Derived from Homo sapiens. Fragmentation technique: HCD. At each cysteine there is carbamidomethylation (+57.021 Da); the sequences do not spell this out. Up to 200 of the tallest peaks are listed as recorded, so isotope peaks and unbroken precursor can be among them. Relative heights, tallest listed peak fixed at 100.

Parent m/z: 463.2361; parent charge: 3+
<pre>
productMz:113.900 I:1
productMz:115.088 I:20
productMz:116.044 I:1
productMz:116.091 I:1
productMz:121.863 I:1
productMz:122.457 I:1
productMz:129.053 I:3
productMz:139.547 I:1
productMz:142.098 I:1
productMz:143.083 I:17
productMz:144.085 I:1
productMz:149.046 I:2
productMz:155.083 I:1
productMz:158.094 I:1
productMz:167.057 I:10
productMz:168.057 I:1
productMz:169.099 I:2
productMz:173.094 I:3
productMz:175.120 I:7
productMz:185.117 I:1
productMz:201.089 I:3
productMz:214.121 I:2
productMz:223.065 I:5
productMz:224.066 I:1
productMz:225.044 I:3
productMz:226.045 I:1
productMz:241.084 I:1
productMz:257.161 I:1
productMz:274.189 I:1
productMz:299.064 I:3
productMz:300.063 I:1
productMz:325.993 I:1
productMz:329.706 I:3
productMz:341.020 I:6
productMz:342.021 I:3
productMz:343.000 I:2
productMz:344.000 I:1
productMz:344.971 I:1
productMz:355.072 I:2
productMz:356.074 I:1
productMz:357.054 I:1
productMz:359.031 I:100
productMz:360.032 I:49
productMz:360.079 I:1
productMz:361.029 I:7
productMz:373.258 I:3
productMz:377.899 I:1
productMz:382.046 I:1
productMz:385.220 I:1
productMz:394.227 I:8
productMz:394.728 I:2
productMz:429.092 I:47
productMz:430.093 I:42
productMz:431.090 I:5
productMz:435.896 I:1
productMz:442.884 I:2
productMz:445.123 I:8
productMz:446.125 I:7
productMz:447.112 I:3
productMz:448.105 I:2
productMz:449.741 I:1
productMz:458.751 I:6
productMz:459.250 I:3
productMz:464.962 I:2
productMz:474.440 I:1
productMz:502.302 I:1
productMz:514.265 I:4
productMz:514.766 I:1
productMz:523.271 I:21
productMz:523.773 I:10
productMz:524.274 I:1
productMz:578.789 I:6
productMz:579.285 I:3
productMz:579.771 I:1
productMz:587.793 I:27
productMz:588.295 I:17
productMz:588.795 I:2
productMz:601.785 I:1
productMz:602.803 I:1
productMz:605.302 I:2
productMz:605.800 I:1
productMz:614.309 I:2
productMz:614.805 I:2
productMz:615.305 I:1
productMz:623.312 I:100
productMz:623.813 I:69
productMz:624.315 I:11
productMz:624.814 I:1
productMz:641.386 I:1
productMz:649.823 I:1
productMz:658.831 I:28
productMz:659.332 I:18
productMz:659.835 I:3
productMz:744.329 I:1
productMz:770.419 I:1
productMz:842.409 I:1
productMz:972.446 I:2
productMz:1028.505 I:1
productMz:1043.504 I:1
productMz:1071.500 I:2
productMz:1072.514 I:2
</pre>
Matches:
#1 AAAEEEEREVVR (almost certain)
Chemical formula: C56H94N18O23
Precursor mass error: +9.0 ppm
Share of listed intensity explained: 55%
Taxon: Homo sapiens
Interpreted peaks:
115.088 → a2
116.091 → a2 iso1
143.083 → b2
144.085 → b2 iso1
158.094 → y1-17
173.094 → int AE-28
175.120 → y1
201.089 → int AE
214.121 → b3
257.161 → y2-17
274.189 → y2
329.706 → y5^2
373.258 → y3
385.220 → y6-18^2
394.227 → y6^2
394.728 → y6^2 iso1
449.741 → y7-18^2
458.751 → y7^2
459.250 → y7^2 iso1
502.302 → y4
514.265 → y8-18^2
514.766 → y8-18^2 iso1
523.271 → y8^2
523.773 → y8^2 iso1
524.274 → y8^2 iso2
578.789 → y9-18^2
579.285 → y9-18^2 iso1
587.793 → y9^2
588.295 → y9^2 iso1
588.795 → y9^2 iso2
614.309 → y10-18^2
614.805 → y10-17^2
615.305 → y10-17^2 iso1
623.312 → y10^2
623.813 → y10^2 iso1
624.315 → y10^2 iso2
624.814 → y10^2 iso3
649.823 → y11-18^2
658.831 → y11^2
659.332 → y11^2 iso1
659.835 → y11^2 iso2
770.419 → y6-17
1028.505 → y8-17